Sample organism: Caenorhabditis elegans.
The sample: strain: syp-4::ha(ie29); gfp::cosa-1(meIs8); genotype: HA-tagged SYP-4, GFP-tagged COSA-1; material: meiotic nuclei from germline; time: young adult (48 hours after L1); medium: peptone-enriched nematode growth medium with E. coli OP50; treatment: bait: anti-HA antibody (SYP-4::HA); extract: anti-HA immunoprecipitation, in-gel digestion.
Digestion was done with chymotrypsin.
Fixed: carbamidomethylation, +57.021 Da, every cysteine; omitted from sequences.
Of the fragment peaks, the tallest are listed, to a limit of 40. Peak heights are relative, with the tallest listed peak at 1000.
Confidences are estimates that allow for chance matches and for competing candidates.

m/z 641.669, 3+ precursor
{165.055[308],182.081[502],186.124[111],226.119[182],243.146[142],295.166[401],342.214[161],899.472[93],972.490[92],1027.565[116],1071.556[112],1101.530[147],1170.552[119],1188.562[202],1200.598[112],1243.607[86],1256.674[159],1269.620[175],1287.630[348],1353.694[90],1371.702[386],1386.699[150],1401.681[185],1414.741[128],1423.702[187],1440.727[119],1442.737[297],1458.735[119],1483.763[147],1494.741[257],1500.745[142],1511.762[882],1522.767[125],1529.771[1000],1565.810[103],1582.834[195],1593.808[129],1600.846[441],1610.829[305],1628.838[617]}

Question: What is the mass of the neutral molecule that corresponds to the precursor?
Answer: By the relation M = (m/z − 1.00728) × 3, M is 1921.985 Da.

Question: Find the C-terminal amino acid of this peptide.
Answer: The residue is tyrosine (Y).

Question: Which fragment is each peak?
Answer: y1 +Y (182.081), y2 +I (295.166), b2 +KN (243.146), b3 +V (342.214), b8 (899.472), b9 +K (1027.565), b12 +TGA (1256.674), b13 +D (1371.702), b14 +A (1442.737), b15 +S (1529.771), b16 +V (1628.838), b2-17 (226.119), b13-18 (1353.694), b15-18 (1511.762), b16-18 (1610.829), a14 (1414.741), a16 (1600.846)

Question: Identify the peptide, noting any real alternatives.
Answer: KNVSEARNKTGADASVIY
Confidence in the match: 99%

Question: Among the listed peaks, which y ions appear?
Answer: y1 and y2.

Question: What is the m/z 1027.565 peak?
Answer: For m/z 1027.565, the assignment is b9: the first 9 residues (KNVSEARNK), charge 1+.

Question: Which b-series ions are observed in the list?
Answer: b2, b3, b8, b9, b12, b13, b14, b15 and b16.